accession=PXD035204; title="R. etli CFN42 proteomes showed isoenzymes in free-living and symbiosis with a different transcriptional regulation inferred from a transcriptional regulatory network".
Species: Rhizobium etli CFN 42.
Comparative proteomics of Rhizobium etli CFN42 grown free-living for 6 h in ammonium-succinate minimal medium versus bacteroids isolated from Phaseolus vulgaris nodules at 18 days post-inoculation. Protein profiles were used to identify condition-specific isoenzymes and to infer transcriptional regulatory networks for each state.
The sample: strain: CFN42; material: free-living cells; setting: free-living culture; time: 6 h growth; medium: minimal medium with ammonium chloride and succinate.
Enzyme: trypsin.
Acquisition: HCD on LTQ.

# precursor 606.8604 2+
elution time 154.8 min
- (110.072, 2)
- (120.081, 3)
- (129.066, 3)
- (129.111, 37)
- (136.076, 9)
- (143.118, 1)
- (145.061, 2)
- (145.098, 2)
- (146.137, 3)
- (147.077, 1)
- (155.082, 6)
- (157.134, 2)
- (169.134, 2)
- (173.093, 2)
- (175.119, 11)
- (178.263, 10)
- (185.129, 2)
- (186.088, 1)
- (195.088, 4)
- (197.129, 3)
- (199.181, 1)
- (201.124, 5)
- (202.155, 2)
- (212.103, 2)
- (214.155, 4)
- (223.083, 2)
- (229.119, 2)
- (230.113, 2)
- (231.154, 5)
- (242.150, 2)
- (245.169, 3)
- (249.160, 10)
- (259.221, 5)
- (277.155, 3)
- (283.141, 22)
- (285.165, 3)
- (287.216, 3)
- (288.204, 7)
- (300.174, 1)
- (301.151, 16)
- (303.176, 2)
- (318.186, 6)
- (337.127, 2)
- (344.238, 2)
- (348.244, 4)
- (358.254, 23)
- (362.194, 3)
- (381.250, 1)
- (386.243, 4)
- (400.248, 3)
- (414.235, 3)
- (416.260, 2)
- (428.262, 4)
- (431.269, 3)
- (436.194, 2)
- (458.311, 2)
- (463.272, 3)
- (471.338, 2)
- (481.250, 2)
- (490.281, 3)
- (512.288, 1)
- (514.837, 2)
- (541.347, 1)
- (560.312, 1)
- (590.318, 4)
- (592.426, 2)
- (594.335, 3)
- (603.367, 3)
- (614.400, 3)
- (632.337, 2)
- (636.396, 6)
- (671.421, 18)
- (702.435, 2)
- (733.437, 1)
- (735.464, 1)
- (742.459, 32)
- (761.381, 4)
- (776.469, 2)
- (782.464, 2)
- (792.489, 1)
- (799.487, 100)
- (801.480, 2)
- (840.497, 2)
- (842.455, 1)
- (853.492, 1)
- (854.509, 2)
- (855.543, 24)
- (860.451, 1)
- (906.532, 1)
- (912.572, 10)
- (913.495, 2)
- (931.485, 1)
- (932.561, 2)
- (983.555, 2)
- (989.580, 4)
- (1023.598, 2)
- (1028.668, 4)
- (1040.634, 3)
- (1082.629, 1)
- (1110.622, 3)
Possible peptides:
* ATQIPVLAMLR [99%]
Formula: C54H97N15O14S
From protein: Exopolysaccharide polymerization protein (pssK, Q2K5A5)
Residues: 183-193
Measured neutral mass: 1211.706 Da
Order taken from the database: A1-T2, A8-M9
Marked peaks:
  175.119 y1
  288.204 y2
  490.281 y4
  603.367 y5
  702.435 y6
  799.487 y7
  400.248 y7^2
  912.572 y8
  1040.634 y9
  173.093 b2
  301.151 b3
  414.235 b4
  782.464 y7-NH3
  1023.598 y9-NH3
  155.082 b2-H2O
  283.141 b3-H2O
  776.469 b8-H2O
  145.098 a2
  386.243 a4
  381.250 internal PVLA
  512.288 internal PVLAM